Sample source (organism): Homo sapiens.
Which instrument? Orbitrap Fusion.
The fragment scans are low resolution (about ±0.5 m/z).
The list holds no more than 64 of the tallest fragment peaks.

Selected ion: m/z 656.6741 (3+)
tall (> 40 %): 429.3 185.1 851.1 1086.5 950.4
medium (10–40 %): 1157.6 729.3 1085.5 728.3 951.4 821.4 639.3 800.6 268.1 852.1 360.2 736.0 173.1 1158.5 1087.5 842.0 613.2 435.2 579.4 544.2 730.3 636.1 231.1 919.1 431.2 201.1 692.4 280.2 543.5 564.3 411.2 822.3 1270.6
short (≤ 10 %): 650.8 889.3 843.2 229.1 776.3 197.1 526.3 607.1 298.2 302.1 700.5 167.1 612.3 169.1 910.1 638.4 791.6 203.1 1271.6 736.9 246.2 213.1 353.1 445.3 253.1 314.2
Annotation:
| m/z | ion |
|---|---|
| 185.1 | y_1+ |
| 298.2 | y_2+ |
| 435.2 | y_3+ |
| 564.3 | y_4+ |
| 692.4 | y_5+ |
| 821.4 | y_6+ |
| 411.2 | y_6++ |
| 950.4 | y_7+ |
| 1086.5 | y_8+ |
| 544.2 | y_8++ |
| 1157.6 | y_9+ |
| 579.4 | y_9++ |
| 1270.6 | y_10+ |
| 636.1 | y_10++ |
| 700.5 | y_11++ |
| 736.0 | y_12++ |
| 800.6 | y_13++ |
| 851.1 | y_14++ |
| 919.1 | y_15++ |
| 613.2 | y_15+++ |
| 268.1 | b_2+ |
| 639.3 | b_11++ |
| 167.1 | y_1-H2O+ |
| 280.2 | y_2-H2O+ |
| 791.6 | y_13-H2O++ |
| 842.0 | y_14-H2O++ |
| 910.1 | y_15-H2O++ |
| 650.8 | precursor-H2O+++ |
| 822.3 | y_6+ 13C |
| 951.4 | y_7+ 13C |
| 1087.5 | y_8+ 13C |
| 1158.5 | y_9+ 13C |
| 1271.6 | y_10+ 13C |
ID: MK[Label:13C(6)15N(2)]TEAELAK[Label:13C(6)15N(2)]EEQEHLR[Label:13C(6)15N(4)]
Match confidence: near certain, 99%
Next best: -
Molecular formula: C63[13C]18H136N16[15N]8O29S | Calculated mass: 1966.9992 Da | Share of listed intensity explained: 58% | Backbone bonds with an ion: 15 of 15 | Species: Homo sapiens | Observed mass: 1967.000 Da | Residues whose order the peaks leave open: none